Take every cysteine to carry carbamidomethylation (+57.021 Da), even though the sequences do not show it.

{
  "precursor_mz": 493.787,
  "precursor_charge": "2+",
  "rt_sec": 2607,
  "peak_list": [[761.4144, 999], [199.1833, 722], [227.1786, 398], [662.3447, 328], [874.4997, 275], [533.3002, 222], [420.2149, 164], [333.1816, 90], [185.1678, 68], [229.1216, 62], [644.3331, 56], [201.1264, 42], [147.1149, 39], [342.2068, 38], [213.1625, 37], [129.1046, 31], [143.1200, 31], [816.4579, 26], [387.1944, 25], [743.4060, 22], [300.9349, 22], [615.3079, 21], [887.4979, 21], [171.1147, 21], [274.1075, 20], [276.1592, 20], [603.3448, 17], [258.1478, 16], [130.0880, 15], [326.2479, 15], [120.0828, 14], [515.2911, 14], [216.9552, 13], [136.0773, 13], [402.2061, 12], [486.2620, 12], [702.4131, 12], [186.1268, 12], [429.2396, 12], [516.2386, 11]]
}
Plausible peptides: {"VANVEDVLK": "90%"}
Cleavages seen: 5 of 8 | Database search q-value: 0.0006 | Protein: Polyribonucleotide nucleotidyltransferase (pnp, A0A1D2KHP7) | Location: 663-671 | Organism: Brochothrix thermosphacta | Stretches of unproven order: E5-L8
Matched peaks:
129.1046,y1-H2O
130.0880,y1-NH3
143.1200,a2
147.1149,y1
171.1147,b2
603.3448,y5
702.4131,y6
816.4579,y7
887.4979,y8
Another precursor seems to contribute: ILVELSGEK, 2+, precursor 494.30. Ions: b2 227.1786, y2 276.1592, b3 326.2479, y3 333.1816, y4 420.2149, y5 533.3002, y6 662.3447, y7 761.4144, y8 874.4997

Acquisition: Sample details: material: bacterial cells; medium: meat simulation medium; time: exponential growth phase. The sample was digested using trypsin. Fragmentation by HCD; spectra measured on Q Exactive HF-X.